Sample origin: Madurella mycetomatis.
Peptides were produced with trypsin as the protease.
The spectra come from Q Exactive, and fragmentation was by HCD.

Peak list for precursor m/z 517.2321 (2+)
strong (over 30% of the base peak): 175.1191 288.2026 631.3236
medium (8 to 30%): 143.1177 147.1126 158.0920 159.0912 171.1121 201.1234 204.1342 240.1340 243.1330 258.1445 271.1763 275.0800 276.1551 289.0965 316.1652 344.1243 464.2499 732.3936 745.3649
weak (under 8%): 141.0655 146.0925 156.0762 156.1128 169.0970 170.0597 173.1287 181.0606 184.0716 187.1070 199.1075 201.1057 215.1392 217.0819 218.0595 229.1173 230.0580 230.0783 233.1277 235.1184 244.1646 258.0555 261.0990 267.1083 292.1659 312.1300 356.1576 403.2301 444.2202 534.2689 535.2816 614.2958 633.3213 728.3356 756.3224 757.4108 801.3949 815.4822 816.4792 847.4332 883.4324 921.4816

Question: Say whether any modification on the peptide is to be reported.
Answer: Yep: carbamidomethylation on C3.

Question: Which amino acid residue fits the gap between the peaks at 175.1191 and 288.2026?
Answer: Gap: 113.0835 | Match: leucine or isoleucine (L/I) | Residue mass: 113.0841

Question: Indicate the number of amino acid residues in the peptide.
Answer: The peptide has 9 residues.

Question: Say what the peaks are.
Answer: 175.1191: y(1) +R | 288.2026: y(2) +L | 403.2301: y(3) +D | 534.2689: y(4) +M | 631.3236: y(5) +P | 316.1652: y(5)²⁺ | 745.3649: y(6) +N | 289.0965: b(3) +AGC[Carbamidomethyl] | 158.0920: y(1)-NH3 | 271.1763: y(2)-NH3 | 614.2958: y(5)-NH3 | 728.3356: y(6)-NH3 | 261.0990: a(3) | 201.1234: internal-DL-CO | 218.0595: internal-GC[Carbamidomethyl] | 229.1173: internal-DL | 275.0800: internal-C[Carbamidomethyl]N

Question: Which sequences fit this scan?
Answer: AGC[Carbamidomethyl]NPMDLR (0.99)